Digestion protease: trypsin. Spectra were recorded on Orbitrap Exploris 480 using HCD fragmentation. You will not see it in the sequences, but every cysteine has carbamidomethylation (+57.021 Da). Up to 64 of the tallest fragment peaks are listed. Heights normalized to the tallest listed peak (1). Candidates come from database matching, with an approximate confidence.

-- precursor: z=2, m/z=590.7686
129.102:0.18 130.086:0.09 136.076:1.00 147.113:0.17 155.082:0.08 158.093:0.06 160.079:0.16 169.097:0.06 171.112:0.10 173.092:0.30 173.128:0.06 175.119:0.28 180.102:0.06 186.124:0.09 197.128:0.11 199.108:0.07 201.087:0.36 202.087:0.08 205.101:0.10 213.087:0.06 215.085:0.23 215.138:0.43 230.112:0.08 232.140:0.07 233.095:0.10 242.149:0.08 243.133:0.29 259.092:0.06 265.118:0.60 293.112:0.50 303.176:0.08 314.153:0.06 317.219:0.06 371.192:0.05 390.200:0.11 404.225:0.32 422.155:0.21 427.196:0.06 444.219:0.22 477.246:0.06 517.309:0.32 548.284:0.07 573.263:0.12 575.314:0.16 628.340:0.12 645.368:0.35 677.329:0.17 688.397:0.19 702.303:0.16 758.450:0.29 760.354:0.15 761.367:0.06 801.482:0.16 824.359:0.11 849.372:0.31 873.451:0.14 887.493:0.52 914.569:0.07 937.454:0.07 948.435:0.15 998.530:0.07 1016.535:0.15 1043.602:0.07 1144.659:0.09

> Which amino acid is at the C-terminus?
Residue: arginine (R).

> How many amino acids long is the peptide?
Length: 10 residues.

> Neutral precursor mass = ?
Mass (neutral) 1179.523 Da, computed as (m/z − 1.00728) × 2.

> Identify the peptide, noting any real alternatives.
MTVFEEPGDR
Certainty: 0.99

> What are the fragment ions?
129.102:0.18[n/a] 130.086:0.09[n/a] 136.076:1.00[n/a] 147.113:0.17[n/a] 155.082:0.08[n/a] 158.093:0.06[y1-NH3+] 160.079:0.16[n/a] 169.097:0.06[n/a] 171.112:0.10[n/a] 173.092:0.30[n/a] 173.128:0.06[n/a] 175.119:0.28[y1+] 180.102:0.06[n/a] 186.124:0.09[n/a] 197.128:0.11[n/a] 199.108:0.07[n/a] 201.087:0.36[n/a] 202.087:0.08[n/a] 205.101:0.10[a2+] 213.087:0.06[n/a] 215.085:0.23[b2-H2O+] 215.138:0.43[n/a] 230.112:0.08[n/a] 232.140:0.07[n/a] 233.095:0.10[b2+] 242.149:0.08[n/a] 243.133:0.29[n/a] 259.092:0.06[n/a] 265.118:0.60[n/a] 293.112:0.50[n/a] 303.176:0.08[n/a] 314.153:0.06[b3-H2O+] 317.219:0.06[n/a] 371.192:0.05[n/a] 390.200:0.11[n/a] 404.225:0.32[n/a] 422.155:0.21[n/a] 427.196:0.06[y4-NH3+] 444.219:0.22[y4+] 477.246:0.06[n/a] 517.309:0.32[n/a] 548.284:0.07[n/a] 573.263:0.12[y5+] 575.314:0.16[n/a] 628.340:0.12[n/a] 645.368:0.35[n/a] 677.329:0.17[n/a] 688.397:0.19[n/a] 702.303:0.16[y6+] 758.450:0.29[n/a] 760.354:0.15[n/a] 761.367:0.06[n/a] 801.482:0.16[n/a] 824.359:0.11[n/a] 849.372:0.31[y7+] 873.451:0.14[n/a] 887.493:0.52[n/a] 914.569:0.07[n/a] 937.454:0.07[n/a] 948.435:0.15[y8+] 998.530:0.07[n/a] 1016.535:0.15[n/a] 1043.602:0.07[n/a] 1144.659:0.09[n/a]
Probably co-isolated: YEELQITAGR (2+), giving y2+ 232.140, b2+ 293.112, y3+ 303.176, y4+ 404.225, b3+ 422.155, y5+ 517.309, y6+ 645.368, y7+ 758.450, y8+ 887.493, y9+ 1016.535